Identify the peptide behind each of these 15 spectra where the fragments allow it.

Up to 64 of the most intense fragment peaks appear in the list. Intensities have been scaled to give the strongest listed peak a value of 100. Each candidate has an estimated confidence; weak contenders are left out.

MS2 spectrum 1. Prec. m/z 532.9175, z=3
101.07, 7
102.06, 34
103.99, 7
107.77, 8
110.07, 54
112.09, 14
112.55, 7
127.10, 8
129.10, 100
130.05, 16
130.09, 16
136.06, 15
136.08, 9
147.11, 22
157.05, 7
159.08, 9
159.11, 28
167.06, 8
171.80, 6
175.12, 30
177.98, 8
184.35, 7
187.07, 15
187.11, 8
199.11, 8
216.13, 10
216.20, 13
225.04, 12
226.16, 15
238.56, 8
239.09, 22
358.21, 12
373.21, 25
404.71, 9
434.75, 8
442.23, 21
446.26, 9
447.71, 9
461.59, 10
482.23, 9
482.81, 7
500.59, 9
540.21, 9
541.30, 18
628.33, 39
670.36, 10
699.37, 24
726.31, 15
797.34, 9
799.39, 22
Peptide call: unidentified
Measured neutral mass: 1595.731 Da

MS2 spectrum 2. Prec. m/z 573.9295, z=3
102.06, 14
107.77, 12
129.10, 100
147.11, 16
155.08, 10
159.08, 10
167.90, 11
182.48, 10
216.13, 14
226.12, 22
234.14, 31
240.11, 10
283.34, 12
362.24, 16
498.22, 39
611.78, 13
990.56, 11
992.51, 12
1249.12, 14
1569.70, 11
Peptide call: not identified
Measured neutral mass: 1718.767 Da

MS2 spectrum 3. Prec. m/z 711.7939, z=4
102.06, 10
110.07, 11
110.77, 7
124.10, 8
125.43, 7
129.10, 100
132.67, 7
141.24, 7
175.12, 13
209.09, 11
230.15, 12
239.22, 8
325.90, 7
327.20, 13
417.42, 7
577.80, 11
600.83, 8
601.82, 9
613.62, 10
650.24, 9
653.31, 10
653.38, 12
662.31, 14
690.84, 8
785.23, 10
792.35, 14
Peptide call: none found
Measured neutral mass: 2843.146 Da

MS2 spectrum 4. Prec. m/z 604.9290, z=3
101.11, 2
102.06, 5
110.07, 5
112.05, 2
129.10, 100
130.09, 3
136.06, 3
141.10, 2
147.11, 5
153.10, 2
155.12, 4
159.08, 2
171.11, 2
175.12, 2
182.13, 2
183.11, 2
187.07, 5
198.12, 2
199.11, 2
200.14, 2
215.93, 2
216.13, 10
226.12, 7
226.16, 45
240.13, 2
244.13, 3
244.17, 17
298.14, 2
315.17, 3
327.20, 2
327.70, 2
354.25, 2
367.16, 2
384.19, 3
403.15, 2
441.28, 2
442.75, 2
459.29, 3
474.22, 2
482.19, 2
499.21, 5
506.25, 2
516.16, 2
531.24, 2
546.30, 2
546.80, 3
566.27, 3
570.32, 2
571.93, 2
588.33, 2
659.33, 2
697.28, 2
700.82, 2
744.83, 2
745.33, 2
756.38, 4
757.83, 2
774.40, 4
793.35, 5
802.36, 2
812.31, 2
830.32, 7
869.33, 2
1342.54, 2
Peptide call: unassigned
Measured neutral mass: 1811.765 Da

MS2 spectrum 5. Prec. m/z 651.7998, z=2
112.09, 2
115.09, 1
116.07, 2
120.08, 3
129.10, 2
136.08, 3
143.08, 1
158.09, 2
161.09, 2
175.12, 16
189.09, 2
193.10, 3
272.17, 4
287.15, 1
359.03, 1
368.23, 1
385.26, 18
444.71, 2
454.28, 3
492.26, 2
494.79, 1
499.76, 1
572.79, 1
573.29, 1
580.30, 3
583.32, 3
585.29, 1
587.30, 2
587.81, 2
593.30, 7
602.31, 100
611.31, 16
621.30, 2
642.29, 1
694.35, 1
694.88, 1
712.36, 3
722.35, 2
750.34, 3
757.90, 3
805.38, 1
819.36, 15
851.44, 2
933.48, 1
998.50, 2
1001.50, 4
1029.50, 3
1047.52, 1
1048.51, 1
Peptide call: unknown
Measured neutral mass: 1301.585 Da

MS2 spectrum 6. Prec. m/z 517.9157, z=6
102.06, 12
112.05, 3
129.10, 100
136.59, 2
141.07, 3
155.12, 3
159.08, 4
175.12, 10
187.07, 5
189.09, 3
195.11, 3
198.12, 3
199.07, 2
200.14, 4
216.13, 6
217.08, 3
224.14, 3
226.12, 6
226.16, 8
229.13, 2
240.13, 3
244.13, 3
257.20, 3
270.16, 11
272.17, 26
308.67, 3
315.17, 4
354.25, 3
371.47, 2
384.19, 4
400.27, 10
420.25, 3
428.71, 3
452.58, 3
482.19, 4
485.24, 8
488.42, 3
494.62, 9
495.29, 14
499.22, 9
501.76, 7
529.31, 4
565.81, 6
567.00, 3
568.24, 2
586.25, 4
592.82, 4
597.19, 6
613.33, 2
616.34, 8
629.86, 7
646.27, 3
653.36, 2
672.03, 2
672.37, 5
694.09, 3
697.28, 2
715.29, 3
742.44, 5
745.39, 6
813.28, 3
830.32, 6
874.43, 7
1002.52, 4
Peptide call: no peptide assigned
Measured neutral mass: 3101.451 Da

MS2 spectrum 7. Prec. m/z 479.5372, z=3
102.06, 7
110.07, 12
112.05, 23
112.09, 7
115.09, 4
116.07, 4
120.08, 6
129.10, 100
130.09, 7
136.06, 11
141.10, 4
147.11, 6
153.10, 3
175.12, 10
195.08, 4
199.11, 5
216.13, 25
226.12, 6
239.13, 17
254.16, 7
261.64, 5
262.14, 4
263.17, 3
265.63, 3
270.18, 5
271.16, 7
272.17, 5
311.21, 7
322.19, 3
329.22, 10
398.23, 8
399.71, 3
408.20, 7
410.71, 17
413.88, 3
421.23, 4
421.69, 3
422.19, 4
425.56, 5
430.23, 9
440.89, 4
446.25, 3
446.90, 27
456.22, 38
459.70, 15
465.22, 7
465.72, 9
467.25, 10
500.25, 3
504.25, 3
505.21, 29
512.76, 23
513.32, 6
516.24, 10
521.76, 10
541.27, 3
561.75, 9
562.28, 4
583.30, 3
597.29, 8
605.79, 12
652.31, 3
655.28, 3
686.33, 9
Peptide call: no reliable match
Measured neutral mass: 1435.590 Da

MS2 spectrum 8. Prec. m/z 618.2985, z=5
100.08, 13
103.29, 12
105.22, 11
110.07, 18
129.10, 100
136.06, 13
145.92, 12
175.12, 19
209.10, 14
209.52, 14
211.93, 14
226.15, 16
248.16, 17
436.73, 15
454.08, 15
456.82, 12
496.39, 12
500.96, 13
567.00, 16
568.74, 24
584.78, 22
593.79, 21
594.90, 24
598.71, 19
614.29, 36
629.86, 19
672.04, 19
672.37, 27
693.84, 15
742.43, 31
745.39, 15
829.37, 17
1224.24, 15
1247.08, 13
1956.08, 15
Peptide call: no reliable match
Measured neutral mass: 3086.456 Da

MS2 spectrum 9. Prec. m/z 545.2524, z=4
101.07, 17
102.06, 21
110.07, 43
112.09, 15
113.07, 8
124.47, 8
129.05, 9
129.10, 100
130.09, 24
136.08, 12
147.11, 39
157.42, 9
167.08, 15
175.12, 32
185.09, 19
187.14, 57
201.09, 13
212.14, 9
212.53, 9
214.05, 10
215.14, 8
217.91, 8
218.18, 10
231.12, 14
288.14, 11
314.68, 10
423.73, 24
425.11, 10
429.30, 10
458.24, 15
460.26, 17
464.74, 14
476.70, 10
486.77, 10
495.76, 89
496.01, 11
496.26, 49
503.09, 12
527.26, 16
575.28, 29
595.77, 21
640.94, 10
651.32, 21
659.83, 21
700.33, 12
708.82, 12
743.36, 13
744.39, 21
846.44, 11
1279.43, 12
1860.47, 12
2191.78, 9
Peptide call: unknown
Measured neutral mass: 2176.980 Da

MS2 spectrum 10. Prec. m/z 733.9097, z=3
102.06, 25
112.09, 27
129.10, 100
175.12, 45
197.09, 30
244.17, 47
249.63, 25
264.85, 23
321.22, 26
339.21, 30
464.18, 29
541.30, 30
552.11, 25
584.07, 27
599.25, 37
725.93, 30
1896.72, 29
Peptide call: no confident match
Measured neutral mass: 2198.707 Da

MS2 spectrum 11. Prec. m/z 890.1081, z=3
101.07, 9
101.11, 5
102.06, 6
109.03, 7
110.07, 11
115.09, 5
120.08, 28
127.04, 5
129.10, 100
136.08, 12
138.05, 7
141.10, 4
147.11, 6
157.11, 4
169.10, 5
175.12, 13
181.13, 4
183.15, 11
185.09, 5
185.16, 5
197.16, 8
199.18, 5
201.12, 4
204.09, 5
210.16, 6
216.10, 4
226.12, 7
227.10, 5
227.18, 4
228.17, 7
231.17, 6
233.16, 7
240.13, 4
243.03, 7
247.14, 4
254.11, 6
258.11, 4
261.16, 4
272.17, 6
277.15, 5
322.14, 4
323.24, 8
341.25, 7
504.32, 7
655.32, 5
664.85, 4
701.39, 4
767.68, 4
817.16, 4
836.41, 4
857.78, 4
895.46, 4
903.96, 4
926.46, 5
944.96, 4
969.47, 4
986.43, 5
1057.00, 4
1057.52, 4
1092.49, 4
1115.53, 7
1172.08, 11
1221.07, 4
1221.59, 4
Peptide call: unidentified
Measured neutral mass: 2667.302 Da

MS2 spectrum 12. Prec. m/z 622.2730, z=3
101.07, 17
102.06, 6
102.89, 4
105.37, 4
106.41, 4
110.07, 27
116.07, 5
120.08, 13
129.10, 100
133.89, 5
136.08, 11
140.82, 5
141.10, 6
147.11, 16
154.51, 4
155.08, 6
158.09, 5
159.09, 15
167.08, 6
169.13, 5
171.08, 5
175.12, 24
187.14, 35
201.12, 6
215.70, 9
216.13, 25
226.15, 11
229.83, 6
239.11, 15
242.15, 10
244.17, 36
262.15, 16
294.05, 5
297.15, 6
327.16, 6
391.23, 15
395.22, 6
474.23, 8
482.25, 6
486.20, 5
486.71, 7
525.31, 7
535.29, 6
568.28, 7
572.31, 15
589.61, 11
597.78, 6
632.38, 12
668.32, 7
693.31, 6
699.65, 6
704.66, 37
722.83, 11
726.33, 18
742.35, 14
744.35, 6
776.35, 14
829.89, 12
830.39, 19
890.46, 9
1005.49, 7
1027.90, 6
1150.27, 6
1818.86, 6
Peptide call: SKS(+79.97)M(+15.99)DKSDEELQFPK
Estimated confidence: 50%
Close rivals: SKSM(+15.99)DKS(+79.97)DEELQFPK (45%)
Measured neutral mass: 1863.797 Da
Explained peaks (best match): y1-H2O 129.10, y2 244.17, b2 216.13, Imm-Q 101.07, y1 147.11, y3 391.23, y13-H3PO4^2 776.35, Imm-F 120.08, y5 632.38, parent-H3PO4^3 589.61, y2-H2O 226.15, y7 890.46, y11^2 668.32, y8 1005.49, Imm-E 102.06

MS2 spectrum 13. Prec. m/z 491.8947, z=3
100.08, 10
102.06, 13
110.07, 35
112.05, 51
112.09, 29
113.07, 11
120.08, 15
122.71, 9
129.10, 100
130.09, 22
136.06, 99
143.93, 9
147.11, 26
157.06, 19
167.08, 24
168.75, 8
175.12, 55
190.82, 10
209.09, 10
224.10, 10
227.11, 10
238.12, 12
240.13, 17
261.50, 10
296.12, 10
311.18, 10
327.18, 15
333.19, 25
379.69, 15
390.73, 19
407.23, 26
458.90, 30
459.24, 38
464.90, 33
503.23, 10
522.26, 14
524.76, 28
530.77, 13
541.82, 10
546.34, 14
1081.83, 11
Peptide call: no confident match
Measured neutral mass: 1472.662 Da

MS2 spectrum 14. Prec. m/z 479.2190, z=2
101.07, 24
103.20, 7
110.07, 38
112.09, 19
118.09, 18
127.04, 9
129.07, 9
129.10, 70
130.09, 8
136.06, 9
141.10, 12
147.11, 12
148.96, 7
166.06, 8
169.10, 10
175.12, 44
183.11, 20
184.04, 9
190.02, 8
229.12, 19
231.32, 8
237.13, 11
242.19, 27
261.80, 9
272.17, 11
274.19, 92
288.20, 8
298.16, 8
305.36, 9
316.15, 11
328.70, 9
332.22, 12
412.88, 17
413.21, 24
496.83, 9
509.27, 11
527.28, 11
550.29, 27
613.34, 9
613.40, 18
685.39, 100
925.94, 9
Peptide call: not identified
Measured neutral mass: 956.423 Da

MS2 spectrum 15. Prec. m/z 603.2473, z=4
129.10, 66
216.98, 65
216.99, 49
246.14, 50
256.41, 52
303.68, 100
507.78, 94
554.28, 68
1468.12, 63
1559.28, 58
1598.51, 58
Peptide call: unassigned
Measured neutral mass: 2408.960 Da

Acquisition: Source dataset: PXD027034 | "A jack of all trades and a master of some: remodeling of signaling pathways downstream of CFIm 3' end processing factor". Organism of origin: Homo sapiens. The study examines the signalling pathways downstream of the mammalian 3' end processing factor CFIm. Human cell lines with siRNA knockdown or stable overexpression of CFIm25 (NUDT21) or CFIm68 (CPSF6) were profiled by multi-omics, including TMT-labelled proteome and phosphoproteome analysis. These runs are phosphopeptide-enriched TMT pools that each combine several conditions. The mass spectrometer used for acquisition was Q Exactive HF.